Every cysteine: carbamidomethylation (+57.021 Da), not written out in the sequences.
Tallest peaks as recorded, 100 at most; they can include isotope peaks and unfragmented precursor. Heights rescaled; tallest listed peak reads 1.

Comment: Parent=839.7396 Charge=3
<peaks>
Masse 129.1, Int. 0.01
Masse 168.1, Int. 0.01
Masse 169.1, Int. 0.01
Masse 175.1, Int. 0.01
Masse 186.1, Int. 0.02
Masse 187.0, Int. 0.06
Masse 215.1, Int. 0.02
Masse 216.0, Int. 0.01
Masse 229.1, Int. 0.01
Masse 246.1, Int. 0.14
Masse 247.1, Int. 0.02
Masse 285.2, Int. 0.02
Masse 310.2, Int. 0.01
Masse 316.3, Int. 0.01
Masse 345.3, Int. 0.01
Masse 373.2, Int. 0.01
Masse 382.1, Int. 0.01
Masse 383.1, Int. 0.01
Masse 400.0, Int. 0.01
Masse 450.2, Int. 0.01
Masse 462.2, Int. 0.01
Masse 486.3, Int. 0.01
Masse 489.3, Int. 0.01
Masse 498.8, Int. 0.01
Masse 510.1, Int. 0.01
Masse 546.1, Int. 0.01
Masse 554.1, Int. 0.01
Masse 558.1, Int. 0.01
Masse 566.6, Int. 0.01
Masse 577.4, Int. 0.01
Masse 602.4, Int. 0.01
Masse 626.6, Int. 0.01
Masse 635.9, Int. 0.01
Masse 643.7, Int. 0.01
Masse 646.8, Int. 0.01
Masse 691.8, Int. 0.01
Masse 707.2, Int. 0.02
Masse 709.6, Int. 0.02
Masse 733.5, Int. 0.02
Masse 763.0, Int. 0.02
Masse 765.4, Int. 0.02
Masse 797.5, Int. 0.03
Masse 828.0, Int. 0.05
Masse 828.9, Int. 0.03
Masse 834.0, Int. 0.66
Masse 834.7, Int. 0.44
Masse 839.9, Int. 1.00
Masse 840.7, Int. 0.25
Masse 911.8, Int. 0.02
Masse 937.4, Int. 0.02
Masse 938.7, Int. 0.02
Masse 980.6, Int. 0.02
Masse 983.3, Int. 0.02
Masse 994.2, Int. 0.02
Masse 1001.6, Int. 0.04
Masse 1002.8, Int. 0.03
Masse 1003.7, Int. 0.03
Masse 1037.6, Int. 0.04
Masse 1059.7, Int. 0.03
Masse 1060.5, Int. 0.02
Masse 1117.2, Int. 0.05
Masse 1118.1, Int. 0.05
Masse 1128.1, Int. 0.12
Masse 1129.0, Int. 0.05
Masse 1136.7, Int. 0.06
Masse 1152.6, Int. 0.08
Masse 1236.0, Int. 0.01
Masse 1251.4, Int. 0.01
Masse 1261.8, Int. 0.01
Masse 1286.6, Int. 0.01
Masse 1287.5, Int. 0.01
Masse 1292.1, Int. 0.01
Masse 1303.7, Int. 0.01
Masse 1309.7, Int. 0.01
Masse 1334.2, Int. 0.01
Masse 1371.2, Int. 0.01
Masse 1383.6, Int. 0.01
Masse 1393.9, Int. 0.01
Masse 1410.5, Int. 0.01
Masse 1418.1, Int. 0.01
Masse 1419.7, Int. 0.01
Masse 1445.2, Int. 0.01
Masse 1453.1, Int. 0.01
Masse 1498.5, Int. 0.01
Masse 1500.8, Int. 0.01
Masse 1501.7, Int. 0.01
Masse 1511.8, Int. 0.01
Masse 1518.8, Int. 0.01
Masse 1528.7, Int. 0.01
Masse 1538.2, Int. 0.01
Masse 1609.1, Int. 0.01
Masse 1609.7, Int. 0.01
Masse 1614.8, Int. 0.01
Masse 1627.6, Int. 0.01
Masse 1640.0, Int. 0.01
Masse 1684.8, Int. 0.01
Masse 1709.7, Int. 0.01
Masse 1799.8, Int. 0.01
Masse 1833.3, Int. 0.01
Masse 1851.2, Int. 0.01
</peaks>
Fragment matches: 175.1 = y1, 246.1 = y2, 602.4 = y5, 733.5 = y6, 938.7 = y15++, 1059.7 = y17++, 1117.2 = y18++, 186.1 = b2, 285.2 = b3, 1136.7 = b19++, 834.0 = parent-H2O+++
Top hit: QGVDLEQSRKEEEQQMLQDAR (very strong)
Formula: C101H169N33O40S
Theoretical neutral mass: 2516.1925 Da
Precursor mass error: +1.8 ppm
Intensity explained: 27%
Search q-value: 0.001
Species: Mus musculus

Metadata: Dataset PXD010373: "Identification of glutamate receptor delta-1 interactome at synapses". Source organism: Mus musculus. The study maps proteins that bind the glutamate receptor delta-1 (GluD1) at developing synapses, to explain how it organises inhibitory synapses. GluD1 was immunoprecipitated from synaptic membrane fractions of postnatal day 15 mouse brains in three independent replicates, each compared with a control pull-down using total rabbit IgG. The sample: strain: Swiss; material: brain synaptic membrane fraction; time: postnatal day 15; extract: immunoprecipitation, on-bead tryptic digest. The protease here was trypsin. Acquisition details: instrument Orbitrap Fusion Lumos, fragmentation HCD. MS2 resolution: low (0.5 m/z tolerance).